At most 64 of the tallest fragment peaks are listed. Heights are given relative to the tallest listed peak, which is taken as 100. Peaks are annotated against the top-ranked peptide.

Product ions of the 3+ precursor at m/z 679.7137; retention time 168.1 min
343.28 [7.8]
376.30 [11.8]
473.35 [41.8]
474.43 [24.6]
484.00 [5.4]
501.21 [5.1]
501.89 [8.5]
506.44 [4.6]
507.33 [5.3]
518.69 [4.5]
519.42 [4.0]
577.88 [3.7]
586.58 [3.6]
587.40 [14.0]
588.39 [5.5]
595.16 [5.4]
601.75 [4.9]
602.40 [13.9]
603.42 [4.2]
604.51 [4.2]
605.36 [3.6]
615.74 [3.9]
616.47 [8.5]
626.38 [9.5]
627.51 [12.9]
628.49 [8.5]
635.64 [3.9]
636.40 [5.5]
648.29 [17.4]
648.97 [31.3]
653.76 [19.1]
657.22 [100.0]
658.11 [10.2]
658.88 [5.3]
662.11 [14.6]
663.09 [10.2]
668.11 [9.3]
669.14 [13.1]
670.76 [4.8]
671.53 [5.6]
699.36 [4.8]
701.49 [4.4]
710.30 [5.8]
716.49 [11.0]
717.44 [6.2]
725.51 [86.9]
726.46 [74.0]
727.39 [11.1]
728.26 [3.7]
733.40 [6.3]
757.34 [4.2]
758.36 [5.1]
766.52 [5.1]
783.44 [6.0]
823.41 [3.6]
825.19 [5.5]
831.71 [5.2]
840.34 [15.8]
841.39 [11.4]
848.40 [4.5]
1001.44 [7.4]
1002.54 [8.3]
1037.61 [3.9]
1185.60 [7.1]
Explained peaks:
343.28  b1
376.30  y1
473.35  y2
587.40  y3
588.39  y3 isotope
626.38  b3
657.22  y9++
716.49  y4
717.44  y4 isotope
725.51  b4
Candidate: [+229.1629]-IPWVPPEC[+57.0215]IENPK[+229.1629] - 99%
Elemental formula: C89[13C]8H151N19[15N]2O24S; Calculated mass: 2036.1171 Da; Mass error: +1.1 ppm; Bonds covered: 7 of 12; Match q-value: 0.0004; Protein match: Tyrosine-protein kinase JAK2 (JAK2, O60674)

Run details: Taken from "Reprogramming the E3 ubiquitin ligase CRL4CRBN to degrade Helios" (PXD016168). The sample was prepared from Homo sapiens. Sample conditions: run type: fraction series; strain: Jurkat; material: cells; health: T-cell acute lymphoblastic leukemia cell line; time: 4 hours; tmt channels: vehicle (DMSO) x3, ALV1 1 µM, ALV2 1 µM; fraction: 23. For digestion, trypsin was used. Instrument = Orbitrap Fusion Lumos; fragmentation = CID. Low-resolution MS/MS; allow 0.5 m/z on fragment masses.